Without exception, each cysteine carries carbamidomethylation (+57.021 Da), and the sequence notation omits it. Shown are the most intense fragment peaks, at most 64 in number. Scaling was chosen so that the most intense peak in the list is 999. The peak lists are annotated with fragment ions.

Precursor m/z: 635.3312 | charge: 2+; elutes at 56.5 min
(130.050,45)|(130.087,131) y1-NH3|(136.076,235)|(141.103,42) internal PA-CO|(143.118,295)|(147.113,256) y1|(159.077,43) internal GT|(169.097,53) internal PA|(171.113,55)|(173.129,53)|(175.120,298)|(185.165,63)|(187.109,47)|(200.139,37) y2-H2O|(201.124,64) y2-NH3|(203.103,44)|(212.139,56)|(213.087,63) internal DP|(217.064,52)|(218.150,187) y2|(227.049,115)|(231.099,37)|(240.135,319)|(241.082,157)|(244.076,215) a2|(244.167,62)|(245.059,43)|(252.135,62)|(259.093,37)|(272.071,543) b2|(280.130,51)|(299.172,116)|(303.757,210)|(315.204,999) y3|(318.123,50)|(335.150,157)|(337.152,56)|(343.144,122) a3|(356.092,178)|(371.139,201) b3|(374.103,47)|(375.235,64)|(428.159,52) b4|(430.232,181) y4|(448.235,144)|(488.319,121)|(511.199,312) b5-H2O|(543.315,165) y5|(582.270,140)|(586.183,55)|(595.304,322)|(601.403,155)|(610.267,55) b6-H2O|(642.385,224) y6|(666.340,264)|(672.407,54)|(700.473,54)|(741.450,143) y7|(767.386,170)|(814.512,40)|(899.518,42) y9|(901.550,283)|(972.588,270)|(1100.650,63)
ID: [Gln->pyro-Glu]-QCVGTVVLDPAK 0.99
Mods: cyclisation to pyroglutamate on the N-terminus | Chemical formula: C55H92N14O18S | Calculated mass: 1268.6435 Da | Mass error: +3.4 ppm | Share of listed intensity explained: 45%
Likely interfering peptide: GIQASNVLLSLR, charge 2, m/z 635.88; its peaks: b2 171.11, y1 175.12, b3 299.17, y3 375.24, y4 488.32, y5 601.40, y6 700.47, y7 814.51, y8 901.55, y9 972.59, y10 1100.65

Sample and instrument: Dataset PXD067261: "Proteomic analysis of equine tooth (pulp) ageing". This sample is of Equus caballus origin. Conditions of this sample: material: dental pulp of cheek tooth; extract: guanidine hydrochloride extract. enzyme=trypsin. The experiment used Q Exactive HF as its mass spectrometer.